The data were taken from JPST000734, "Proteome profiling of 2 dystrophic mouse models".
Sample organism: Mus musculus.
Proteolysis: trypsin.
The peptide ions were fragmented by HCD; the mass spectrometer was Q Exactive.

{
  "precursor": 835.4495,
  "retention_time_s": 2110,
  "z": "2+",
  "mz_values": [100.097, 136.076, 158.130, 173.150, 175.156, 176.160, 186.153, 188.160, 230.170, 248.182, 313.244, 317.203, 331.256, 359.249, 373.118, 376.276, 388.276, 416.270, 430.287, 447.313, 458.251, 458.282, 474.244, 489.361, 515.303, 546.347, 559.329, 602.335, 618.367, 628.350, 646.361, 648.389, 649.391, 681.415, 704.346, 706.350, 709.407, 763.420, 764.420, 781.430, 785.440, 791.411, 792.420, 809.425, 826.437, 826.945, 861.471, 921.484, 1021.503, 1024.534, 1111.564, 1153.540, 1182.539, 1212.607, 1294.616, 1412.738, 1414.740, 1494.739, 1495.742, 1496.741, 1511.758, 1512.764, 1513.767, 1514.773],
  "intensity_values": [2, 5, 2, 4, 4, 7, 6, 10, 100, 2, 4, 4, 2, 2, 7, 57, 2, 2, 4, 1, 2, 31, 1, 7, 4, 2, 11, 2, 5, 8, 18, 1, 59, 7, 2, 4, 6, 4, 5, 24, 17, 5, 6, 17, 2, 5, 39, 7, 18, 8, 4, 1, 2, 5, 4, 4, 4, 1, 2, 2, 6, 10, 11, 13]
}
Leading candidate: [TMT6plex]-K[Succinyl]TSYPDC[Carbamidomethyl]IK[TMT6plex], 0.90
Modified residues: a TMT 6/10/11-plex tag on the N-terminus, succinylation on K1, carbamidomethylation on C7 and a TMT 6/10/11-plex tag on K9; Chemical formula: C68[13C]8H122N14[15N]2O23S; Bonds covered: 8 of 8; Measured neutral mass: 1668.884 Da
Fragment annotation:
immonium Y: 136.076
intact tag: 230.170
y1-NH3+: 359.249
internal-PDC[Carbamidomethyl]: 373.118
y1+: 376.276
a1+: 430.287
b1+: 458.282
y2+: 489.361
b2+: 559.329
a3+: 618.367
b3-H2O+: 628.350
b3+: 646.361
y3+: 649.391
y4+: 764.420
a4+: 781.430
b4-H2O+: 791.411
b4+: 809.425
p-H2O++: 826.437
y5+: 861.471
b6+: 1021.503
y6+: 1024.534
y7+: 1111.564
y8+: 1212.607
b8+: 1294.616